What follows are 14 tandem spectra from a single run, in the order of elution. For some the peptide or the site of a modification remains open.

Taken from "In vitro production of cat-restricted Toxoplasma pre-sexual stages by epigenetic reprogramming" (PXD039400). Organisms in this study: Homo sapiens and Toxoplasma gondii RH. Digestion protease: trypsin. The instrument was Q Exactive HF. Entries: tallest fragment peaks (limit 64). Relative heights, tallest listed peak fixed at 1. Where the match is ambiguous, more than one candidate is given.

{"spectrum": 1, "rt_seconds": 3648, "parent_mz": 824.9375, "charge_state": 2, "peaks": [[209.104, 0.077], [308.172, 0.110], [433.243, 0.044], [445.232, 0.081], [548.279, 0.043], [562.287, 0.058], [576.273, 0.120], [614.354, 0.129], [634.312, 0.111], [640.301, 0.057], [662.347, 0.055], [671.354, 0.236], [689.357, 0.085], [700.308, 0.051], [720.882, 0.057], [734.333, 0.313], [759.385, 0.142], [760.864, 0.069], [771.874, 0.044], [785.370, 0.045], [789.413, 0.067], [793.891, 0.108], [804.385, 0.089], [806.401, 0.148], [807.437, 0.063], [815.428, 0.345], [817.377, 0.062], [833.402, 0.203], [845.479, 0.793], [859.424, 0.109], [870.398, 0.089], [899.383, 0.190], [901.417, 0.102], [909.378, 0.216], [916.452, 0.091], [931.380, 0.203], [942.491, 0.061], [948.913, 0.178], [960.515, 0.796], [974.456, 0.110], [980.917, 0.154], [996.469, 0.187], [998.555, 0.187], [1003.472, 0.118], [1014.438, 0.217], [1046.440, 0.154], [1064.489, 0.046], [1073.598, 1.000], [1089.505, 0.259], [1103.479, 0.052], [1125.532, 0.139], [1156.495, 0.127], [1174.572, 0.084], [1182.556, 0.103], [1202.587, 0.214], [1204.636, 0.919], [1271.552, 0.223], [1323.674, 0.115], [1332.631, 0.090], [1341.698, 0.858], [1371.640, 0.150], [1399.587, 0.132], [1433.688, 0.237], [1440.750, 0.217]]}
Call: AHVHMLN(deam)GTLVATQR 0.99
Elemental formula: C70H117N23O21S
Fragment matches: 209.104: b2; 308.172: b3; 445.232: b4; 548.279: a5; 576.273: b5; 662.347: y12-H2O^2; 671.354: y12^2; 689.357: b6; 720.882: y13^2; 789.413: y14^2; 804.385: b7; 845.479: y8; 960.515: y9; 1073.598: y10; 1204.636: y11; 1341.698: y12

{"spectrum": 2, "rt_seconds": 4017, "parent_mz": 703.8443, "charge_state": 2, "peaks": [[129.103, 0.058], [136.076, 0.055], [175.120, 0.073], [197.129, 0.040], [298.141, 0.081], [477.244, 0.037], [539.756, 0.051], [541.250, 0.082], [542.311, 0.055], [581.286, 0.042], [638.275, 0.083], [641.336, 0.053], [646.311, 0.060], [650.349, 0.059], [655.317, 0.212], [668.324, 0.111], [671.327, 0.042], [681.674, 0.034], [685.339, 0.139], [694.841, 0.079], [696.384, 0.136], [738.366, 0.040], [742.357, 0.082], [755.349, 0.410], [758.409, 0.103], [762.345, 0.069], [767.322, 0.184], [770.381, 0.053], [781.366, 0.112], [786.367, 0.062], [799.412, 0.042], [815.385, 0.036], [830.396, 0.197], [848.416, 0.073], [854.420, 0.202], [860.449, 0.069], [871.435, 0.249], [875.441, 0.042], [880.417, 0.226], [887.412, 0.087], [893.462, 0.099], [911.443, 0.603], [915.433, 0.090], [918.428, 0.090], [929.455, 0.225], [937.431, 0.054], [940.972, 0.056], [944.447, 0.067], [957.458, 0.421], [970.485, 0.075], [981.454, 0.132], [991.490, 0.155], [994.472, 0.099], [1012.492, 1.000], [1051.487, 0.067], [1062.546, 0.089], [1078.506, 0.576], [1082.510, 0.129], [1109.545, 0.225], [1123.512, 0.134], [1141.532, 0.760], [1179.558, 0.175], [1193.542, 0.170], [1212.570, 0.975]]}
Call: QVTPTIEGW(diox)SEK 0.35
Fragment matches: 129.103: y1-H2O; 539.756: y9^2; 638.275: y5; 694.841: p-H2O^2; 767.322: y6; 880.417: y7; 981.454: y8; 1078.506: y9; 1179.558: y10

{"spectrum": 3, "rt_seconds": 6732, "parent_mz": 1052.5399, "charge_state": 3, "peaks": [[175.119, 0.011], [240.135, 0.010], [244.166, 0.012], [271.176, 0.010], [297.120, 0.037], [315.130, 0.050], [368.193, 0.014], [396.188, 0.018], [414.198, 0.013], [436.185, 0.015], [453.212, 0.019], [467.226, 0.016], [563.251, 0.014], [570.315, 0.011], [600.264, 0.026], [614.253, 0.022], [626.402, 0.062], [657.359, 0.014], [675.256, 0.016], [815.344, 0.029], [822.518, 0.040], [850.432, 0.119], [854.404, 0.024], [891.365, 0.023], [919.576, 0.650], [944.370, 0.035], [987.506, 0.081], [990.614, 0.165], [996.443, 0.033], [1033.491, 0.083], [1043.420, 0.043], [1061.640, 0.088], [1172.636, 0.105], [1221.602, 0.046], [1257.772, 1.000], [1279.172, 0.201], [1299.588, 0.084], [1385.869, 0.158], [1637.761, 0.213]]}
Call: EGQVGEPDGTGGENSEVQKPVAAPPVPLIQR 0.90
Elemental formula: C135H219N39O48
Fragment matches: 175.119: y1; 240.135: int(AAP); 297.120: b3-H2O; 315.130: b3; 396.188: b4-H2O; 414.198: b4; 453.212: b5-H2O; 600.264: b6; 626.402: y5; 822.518: y7; 919.576: y8; 990.614: y9; 1061.640: y10; 1172.636: y23^2; 1257.772: y12; 1385.869: y13

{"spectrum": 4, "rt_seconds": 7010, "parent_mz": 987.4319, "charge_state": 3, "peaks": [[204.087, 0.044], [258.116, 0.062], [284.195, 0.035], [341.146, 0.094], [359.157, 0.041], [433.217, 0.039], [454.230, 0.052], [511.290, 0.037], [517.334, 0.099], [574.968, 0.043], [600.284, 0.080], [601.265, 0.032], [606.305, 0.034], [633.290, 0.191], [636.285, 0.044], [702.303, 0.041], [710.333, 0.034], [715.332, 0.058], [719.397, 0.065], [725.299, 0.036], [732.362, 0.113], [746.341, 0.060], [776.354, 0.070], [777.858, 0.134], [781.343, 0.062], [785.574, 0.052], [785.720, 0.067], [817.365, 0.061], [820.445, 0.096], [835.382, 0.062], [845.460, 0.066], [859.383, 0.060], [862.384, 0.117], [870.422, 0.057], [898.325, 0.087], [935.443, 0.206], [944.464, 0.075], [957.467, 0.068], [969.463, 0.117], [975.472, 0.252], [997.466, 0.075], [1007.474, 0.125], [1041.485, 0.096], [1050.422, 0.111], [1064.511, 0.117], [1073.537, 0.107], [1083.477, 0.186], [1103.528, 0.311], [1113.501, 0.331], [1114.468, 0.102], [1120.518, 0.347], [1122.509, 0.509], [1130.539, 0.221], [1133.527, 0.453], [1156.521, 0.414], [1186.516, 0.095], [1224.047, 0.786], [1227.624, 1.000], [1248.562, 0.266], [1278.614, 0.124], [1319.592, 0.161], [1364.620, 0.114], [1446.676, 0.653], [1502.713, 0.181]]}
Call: none found

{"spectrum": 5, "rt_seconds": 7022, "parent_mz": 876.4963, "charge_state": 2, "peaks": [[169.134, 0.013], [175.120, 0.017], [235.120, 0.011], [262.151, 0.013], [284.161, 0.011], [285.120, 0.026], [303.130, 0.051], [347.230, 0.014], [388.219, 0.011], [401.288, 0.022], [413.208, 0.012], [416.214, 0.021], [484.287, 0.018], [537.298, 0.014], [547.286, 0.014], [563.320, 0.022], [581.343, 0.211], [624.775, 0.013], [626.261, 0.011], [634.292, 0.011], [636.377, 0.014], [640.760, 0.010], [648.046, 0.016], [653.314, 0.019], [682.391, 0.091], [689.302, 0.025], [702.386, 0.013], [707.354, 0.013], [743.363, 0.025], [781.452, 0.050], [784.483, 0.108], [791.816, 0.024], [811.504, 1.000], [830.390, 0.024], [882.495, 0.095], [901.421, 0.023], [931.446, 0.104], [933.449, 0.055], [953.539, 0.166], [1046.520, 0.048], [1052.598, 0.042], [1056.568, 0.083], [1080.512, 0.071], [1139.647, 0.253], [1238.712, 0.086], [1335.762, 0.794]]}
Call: STNLPVSVATVTPHLSK picked at isotope +1 0.99
Elemental formula: C77H131N21O25
Fragment matches: 235.120: int(PH); 284.161: int(PVS); 285.120: b3-H2O; 303.130: b3; 347.230: y3; 388.219: a4; 416.214: b4; 484.287: y4; 563.320: y5-H2O; 581.343: y5; 682.391: y6; 781.452: y7; 882.495: y8; 953.539: y9; 1052.598: y10; 1139.647: y11; 1238.712: y12; 1335.762: y13

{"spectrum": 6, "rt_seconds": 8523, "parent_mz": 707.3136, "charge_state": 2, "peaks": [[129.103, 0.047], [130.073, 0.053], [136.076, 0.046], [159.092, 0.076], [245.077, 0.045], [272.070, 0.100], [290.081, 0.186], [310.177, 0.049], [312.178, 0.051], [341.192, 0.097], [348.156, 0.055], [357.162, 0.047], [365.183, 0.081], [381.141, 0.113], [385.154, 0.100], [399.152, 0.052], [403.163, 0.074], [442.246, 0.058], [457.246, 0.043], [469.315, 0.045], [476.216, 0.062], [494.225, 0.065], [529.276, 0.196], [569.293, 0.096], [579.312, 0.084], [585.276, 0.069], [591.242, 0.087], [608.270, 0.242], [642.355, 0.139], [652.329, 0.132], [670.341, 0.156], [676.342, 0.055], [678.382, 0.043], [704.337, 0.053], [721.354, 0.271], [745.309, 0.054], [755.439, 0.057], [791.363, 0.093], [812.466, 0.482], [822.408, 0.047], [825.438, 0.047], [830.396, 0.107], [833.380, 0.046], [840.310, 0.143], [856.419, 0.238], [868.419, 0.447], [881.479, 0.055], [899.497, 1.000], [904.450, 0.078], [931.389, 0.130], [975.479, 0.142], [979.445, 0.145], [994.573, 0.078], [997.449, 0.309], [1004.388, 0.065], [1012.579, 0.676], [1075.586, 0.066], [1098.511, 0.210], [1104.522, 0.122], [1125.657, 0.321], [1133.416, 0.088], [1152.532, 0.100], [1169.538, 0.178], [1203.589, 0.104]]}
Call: EDATEFLNEW(diox)K 0.90
Elemental formula: C62H88N14O24
Fragment matches: 129.103: y1-H2O; 159.092: W immonium; 245.077: b2; 348.156: y2-NH3; 365.183: y2; 399.152: b4-H2O; 476.216: y3-H2O; 494.225: y3; 585.276: y9^2; 591.242: y4-NH3; 608.270: y4; 721.354: y5; 868.419: y6; 979.445: y7-H2O; 1098.511: y8; 1152.532: y9-NH3; 1169.538: y9

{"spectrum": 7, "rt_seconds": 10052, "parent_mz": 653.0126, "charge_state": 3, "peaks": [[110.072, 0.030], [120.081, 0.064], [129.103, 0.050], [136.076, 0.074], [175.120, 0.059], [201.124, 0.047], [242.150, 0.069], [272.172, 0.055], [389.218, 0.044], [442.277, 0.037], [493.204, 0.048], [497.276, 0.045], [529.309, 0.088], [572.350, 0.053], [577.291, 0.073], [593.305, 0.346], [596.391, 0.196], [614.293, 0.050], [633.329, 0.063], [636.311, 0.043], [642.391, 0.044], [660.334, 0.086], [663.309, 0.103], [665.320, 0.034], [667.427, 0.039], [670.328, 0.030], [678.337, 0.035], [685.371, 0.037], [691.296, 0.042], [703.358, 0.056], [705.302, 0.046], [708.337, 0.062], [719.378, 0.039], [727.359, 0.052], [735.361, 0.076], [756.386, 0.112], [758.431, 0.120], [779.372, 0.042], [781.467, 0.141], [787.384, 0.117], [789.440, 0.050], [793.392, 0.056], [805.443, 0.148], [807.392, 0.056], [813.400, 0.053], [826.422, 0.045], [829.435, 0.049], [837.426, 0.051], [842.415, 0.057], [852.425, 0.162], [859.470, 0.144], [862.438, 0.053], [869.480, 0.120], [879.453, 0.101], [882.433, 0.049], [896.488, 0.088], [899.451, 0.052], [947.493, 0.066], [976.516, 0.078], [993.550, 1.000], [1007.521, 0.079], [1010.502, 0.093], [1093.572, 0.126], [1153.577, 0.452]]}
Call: unknown

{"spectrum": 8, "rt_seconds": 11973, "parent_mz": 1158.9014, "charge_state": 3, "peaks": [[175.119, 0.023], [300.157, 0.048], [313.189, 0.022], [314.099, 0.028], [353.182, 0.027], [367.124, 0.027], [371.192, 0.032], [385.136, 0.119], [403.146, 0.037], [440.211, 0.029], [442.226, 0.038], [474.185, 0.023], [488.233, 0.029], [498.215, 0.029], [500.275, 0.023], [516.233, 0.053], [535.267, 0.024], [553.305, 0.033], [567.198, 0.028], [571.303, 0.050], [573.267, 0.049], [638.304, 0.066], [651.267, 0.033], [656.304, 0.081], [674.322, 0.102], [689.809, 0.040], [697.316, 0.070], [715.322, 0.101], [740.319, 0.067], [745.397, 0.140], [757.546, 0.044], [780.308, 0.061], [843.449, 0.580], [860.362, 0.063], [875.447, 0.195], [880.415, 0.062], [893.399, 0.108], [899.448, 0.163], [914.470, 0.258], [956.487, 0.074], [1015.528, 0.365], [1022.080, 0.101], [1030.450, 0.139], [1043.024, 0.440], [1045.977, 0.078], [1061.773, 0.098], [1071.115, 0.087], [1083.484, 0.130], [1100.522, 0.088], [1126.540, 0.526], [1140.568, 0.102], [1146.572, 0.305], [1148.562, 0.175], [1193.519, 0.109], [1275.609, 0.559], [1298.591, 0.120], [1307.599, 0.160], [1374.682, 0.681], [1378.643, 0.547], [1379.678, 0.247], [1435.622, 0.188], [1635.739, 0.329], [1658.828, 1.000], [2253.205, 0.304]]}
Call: EDSALQAPTATAMTPLTN(deam)GQVVEMTAPTFHSVR picked at isotope +2 0.90
Elemental formula: C148H238N40O52S2
Fragment matches: 175.119: y1; 313.189: int(ALQ); 314.099: b3-H2O; 371.192: int(PTAT); 385.136: b4-H2O; 403.146: b4; 442.226: int(PTATA); 488.233: a5; 498.215: b5-H2O; 516.233: b5; 573.267: int(PTATAM); 638.304: y11^2; 697.316: b7-H2O; 715.322: b7; 843.449: y7; 914.470: y8; 1015.528: y9; 1043.024: y19^2; 1146.572: y10; 1275.609: y11; 1374.682: y12; 1379.678: y26^2; 1658.828: y15

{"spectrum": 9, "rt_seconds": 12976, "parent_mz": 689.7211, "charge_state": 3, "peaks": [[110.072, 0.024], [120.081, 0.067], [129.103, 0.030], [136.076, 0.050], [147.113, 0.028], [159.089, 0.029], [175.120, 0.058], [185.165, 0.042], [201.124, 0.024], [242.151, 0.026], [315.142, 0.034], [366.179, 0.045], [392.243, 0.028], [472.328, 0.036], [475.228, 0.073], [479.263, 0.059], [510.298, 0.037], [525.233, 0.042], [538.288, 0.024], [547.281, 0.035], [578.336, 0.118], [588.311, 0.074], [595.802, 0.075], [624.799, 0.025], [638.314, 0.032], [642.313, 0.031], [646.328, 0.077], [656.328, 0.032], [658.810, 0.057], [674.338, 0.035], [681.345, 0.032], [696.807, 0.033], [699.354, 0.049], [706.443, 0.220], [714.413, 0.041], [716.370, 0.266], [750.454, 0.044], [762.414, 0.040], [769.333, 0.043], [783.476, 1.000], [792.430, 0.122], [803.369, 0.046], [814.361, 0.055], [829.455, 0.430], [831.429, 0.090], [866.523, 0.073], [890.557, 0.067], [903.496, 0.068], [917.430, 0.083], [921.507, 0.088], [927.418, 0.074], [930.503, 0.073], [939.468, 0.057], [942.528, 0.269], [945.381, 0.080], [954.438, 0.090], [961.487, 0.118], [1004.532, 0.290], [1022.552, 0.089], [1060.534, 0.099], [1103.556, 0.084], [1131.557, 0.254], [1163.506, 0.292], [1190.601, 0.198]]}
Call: LDHIVLTETLM(ox)PAVELVR picked at isotope +2 0.90
Elemental formula: C92H157N23O28S
Fragment matches: 110.072: H immonium; 175.120: y1; 201.124: a2; 366.179: b3; 392.243: y7^2; 479.263: b4; 510.298: int(PAVEL); 578.336: b5; 783.476: y7; 903.496: b8-H2O; 921.507: b8; 930.503: y8; 1022.552: b9

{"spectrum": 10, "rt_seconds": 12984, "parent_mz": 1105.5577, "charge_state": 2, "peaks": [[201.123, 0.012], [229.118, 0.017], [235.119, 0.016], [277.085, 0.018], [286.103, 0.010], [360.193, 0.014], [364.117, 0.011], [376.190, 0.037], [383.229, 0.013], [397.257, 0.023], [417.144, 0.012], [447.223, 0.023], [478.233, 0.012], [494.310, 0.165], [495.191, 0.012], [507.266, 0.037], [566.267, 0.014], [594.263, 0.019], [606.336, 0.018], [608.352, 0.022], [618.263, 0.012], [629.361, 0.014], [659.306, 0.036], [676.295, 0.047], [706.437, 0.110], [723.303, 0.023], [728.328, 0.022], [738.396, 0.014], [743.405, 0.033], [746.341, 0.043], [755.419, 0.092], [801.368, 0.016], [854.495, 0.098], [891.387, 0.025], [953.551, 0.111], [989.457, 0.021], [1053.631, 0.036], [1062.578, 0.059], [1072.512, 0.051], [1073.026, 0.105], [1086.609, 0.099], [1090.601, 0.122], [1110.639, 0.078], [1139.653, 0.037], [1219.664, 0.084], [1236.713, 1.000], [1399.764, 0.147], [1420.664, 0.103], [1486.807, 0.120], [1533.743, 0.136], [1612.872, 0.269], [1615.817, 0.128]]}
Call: DLFAM(ox)ESYPSVVVFNPHLK picked at isotope +1 0.99
Elemental formula: C103H153N23O29S
Fragment matches: 201.123: a2; 229.118: b2; 235.119: int(PH); 277.085: int(M(ox)E); 364.117: int(M(ox)ES); 376.190: b3; 383.229: int(PSVV); 397.257: y3; 447.223: b4; 494.310: y4; 495.191: int(FAM(ox)E); 566.267: a5; 594.263: b5; 608.352: y5; 659.306: b6-CH4SO; 723.303: b6; 738.396: y6-NH3; 746.341: b7-CH4SO; 755.419: y6; 854.495: y7; 953.551: y8; 1139.653: y10; 1219.664: y11-NH3; 1236.713: y11; 1399.764: y12; 1486.807: y13

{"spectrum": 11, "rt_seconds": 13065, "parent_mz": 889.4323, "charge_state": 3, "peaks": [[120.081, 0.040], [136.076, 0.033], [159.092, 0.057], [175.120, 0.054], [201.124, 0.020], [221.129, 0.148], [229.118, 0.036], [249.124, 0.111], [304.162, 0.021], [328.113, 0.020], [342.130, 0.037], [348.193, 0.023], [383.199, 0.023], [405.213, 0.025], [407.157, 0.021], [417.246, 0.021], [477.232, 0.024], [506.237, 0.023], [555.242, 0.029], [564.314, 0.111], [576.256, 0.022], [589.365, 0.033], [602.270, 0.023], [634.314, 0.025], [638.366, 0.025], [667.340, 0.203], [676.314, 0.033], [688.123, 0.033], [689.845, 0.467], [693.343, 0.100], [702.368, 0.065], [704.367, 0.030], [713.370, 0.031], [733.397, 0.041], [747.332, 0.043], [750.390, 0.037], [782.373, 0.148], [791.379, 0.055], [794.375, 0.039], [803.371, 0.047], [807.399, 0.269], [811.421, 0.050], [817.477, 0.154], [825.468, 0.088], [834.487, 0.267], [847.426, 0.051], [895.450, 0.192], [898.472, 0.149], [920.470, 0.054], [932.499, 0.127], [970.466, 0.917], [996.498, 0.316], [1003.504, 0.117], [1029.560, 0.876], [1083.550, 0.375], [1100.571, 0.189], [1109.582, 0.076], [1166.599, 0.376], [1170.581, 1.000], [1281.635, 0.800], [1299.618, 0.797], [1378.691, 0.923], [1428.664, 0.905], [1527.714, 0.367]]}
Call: no confident match

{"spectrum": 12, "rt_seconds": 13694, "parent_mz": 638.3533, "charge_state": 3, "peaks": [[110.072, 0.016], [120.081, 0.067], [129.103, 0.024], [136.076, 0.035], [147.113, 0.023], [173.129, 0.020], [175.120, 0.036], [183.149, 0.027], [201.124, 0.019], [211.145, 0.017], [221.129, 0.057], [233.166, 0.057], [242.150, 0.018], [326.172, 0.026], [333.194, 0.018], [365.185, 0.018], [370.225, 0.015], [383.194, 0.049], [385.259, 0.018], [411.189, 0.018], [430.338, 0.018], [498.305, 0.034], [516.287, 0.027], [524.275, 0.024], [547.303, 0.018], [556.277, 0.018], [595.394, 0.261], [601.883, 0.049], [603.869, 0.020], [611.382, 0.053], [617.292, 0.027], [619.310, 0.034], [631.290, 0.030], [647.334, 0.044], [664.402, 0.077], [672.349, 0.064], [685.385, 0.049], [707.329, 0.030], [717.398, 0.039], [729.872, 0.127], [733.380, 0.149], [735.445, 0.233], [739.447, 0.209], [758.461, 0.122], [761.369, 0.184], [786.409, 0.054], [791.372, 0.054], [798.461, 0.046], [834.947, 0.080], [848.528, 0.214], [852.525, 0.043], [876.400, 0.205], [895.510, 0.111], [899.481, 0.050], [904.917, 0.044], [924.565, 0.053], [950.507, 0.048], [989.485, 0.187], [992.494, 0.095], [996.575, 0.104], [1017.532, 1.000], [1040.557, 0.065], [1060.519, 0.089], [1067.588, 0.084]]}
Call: KGIQALQLALDNMNNLR picked at isotope +1 0.99
Elemental formula: C81H142N26O25S
Fragment matches: 175.120: y1; 370.225: b7^2; 498.305: b5; 516.287: y4; 611.382: b6; 647.334: y5; 739.447: b7; 761.369: y6; 852.525: b8; 876.400: y7; 989.485: y8; 1060.519: y9

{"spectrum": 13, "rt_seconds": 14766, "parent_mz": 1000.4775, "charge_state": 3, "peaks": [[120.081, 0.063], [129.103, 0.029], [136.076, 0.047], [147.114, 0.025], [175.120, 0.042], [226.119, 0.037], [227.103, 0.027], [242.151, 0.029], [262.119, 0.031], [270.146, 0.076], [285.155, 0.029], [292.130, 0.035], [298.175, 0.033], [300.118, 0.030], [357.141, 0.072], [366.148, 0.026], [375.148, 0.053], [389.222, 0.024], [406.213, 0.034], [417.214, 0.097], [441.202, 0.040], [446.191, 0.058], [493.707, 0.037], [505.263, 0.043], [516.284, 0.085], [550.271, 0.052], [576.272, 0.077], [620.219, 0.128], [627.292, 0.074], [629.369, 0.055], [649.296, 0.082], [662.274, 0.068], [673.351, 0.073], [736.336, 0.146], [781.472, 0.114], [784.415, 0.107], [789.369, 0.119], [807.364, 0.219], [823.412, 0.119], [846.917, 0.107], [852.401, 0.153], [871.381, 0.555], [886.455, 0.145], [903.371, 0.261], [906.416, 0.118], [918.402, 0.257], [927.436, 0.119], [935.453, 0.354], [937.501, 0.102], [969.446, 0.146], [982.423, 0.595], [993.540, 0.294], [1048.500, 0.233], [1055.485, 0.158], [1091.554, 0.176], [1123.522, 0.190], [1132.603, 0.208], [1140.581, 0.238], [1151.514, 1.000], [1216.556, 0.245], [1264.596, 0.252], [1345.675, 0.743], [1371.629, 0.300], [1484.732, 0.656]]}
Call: IDEHMNYTFIQFNPSLLQASGADMQK picked at isotope +1 0.80 / IDEHMNYTFIQFN(deam)PSLLQASGADMQK 0.05
Fragment matches under the best match: 120.081: F immonium; 129.103: y1-H2O; 136.076: Y immonium; 147.114: y1; 298.175: int(PSL); 389.222: int(FIQ); 406.213: y3; 493.707: b8-H2O^2; 649.296: y6; 673.351: y13^2; 736.336: y7; 789.369: y8-H2O; 807.364: y8; 903.371: b7; 918.402: y9-NH3; 1048.500: y10; 1123.522: b19-NH3^2; 1345.675: y13

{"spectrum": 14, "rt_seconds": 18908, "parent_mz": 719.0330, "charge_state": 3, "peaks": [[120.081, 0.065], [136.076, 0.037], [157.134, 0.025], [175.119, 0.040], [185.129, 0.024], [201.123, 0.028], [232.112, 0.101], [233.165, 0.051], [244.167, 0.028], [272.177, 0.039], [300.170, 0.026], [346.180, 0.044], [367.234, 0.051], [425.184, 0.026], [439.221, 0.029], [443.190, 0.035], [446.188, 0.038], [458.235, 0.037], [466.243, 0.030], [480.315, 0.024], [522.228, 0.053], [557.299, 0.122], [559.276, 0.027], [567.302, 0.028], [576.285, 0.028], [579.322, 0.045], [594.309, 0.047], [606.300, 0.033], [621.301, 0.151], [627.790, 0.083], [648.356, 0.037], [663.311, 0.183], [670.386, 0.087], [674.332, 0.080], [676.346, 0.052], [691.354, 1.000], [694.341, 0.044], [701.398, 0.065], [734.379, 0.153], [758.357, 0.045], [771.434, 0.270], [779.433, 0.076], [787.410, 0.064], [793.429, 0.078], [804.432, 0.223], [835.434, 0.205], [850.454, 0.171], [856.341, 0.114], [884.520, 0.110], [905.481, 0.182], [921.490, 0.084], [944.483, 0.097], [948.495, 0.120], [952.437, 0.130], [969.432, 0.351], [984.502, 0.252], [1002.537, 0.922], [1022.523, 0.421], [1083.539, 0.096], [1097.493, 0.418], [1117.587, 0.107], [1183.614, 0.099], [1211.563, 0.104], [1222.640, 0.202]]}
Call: C(cam)VWILMESLTQVDRFEK picked at isotope +1 0.99
Elemental formula: C96H152N24O28S2
Fragment matches: 120.081: F immonium; 232.112: a2; 446.188: b3; 559.276: b4; 579.322: y4; 676.346: y11^2; 694.341: y5; 793.429: y6; 921.490: y7; 1022.523: y8; 1117.587: y9-H2O; 1222.640: y10